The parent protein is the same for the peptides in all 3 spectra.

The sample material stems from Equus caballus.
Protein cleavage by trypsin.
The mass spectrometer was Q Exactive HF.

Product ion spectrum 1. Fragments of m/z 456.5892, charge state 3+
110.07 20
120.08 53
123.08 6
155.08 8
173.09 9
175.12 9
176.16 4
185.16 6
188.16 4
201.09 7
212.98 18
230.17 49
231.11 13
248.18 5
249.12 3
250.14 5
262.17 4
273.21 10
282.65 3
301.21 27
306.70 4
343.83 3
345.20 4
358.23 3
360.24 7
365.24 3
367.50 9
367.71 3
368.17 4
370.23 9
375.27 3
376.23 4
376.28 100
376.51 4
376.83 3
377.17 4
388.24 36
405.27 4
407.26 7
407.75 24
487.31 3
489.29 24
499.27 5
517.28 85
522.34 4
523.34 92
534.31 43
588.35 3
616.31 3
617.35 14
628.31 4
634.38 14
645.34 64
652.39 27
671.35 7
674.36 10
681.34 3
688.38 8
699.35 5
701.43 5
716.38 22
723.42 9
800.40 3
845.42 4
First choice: (+229.16)-ASEQAEFK(+229.16)
Probability correct: 0.99
Other candidates: none
Annotation:
| m/z | ion |
|---|---|
| 376.28 | y1 |
| 523.34 | y2 |
| 262.17 | y2^2 |
| 652.39 | y3 |
| 723.42 | y4 |
| 301.21 | b1 |
| 388.24 | b2 |
| 517.28 | b3 |
| 645.34 | b4 |
| 716.38 | b5 |
| 845.42 | b6 |
| 634.38 | y3-H2O |
| 370.23 | b2-H2O |
| 499.27 | b3-H2O |
| 628.31 | b4-NH3 |
| 699.35 | b5-NH3 |
| 273.21 | a1 |
| 360.24 | a2 |
| 489.29 | a3 |
| 617.35 | a4 |
| 688.38 | a5 |
| 173.09 | int. AE-CO |
| 201.09 | int. AE |
| 120.08 | imm F |
| 230.17 | intact tag |

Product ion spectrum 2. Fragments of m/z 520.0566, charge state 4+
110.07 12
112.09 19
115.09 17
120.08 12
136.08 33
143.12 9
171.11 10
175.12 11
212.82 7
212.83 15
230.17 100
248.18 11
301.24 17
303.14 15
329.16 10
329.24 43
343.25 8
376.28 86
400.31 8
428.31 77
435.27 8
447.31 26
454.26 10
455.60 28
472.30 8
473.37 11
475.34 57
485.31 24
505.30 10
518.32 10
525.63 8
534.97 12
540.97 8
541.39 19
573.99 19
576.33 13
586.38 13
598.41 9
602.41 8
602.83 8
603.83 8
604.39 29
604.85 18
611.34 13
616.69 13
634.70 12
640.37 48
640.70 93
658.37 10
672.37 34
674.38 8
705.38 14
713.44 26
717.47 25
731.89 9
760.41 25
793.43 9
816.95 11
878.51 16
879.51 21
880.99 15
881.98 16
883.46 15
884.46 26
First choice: (+229.16)-VVLGDRGDYRLEVK(+229.16)
Probability correct: 0.99
Other candidates: none
Annotation:
| m/z | ion |
|---|---|
| 376.28 | y1 |
| 475.34 | y2 |
| 604.39 | y3 |
| 717.47 | y4 |
| 576.33 | y7^2 |
| 604.85 | y8^2 |
| 455.60 | y9^3 |
| 329.24 | b1 |
| 428.31 | b2 |
| 541.39 | b3 |
| 598.41 | b4 |
| 713.44 | b5 |
| 435.27 | b6^2 |
| 602.83 | b9^2 |
| 454.26 | b10^3 |
| 534.97 | b12^3 |
| 586.38 | y3-H2O |
| 674.38 | y9-NH3^2 |
| 731.89 | y10-NH3^2 |
| 760.41 | y11-NH3^2 |
| 816.95 | y12-NH3^2 |
| 672.37 | b10-NH3^2 |
| 793.43 | b12-NH3^2 |
| 301.24 | a1 |
| 400.31 | a2 |
| 143.12 | int. LG-CO |
| 171.11 | int. LG |
| 329.16 | int. GDR |
| 112.09 | imm R-NH3 |
| 136.08 | imm Y |
| 230.17 | intact tag |

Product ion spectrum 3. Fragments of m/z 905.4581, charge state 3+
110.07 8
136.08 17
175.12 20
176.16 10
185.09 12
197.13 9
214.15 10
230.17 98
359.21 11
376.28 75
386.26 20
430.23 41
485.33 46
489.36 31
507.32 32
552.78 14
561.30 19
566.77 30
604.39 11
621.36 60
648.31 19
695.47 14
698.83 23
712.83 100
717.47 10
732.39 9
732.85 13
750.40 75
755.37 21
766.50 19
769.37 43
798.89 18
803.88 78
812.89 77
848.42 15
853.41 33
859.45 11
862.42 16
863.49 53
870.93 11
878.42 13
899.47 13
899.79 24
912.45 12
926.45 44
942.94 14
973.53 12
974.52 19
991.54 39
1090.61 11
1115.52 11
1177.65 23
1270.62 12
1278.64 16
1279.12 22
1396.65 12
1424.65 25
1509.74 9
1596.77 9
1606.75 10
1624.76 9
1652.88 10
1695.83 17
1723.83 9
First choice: (+229.16)-EAARSDSGEYELSVQIENMK(+229.16)
Probability correct: 0.99
Other candidates: none
Annotation:
| m/z | ion |
|---|---|
| 376.28 | y1 |
| 507.32 | y2 |
| 621.36 | y3 |
| 750.40 | y4 |
| 863.49 | y5 |
| 991.54 | y6 |
| 1090.61 | y7 |
| 1177.65 | y8 |
| 359.21 | b1 |
| 859.45 | b6 |
| 430.23 | b6^2 |
| 566.77 | b9^2 |
| 648.31 | b10^2 |
| 1424.65 | b11 |
| 712.83 | b11^2 |
| 769.37 | b12^2 |
| 1624.76 | b13 |
| 812.89 | b13^2 |
| 1723.83 | b14 |
| 862.42 | b14^2 |
| 926.45 | b15^2 |
| 732.39 | y4-H2O |
| 973.53 | y6-H2O |
| 974.52 | y6-NH3 |
| 1115.52 | b9-NH3 |
| 1606.75 | b13-H2O |
| 803.88 | b13-H2O^2 |
| 853.41 | b14-H2O^2 |
| 1396.65 | a11 |
| 1596.77 | a13 |
| 1695.83 | a14 |
| 899.79 | prec-NH3^3 |
| 136.08 | imm Y |
| 230.17 | intact tag |

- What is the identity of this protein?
  Myosin-binding protein C, fast-type (MYBPC2, A0A3Q2KR66).

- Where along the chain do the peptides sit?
  VVLGDRGDYRLEVK (195-208), ASEQAEFK (521-528), EAARSDSGEYELSVQIENMK (970-989).

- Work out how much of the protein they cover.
  42 of 1210 residues covered (3%).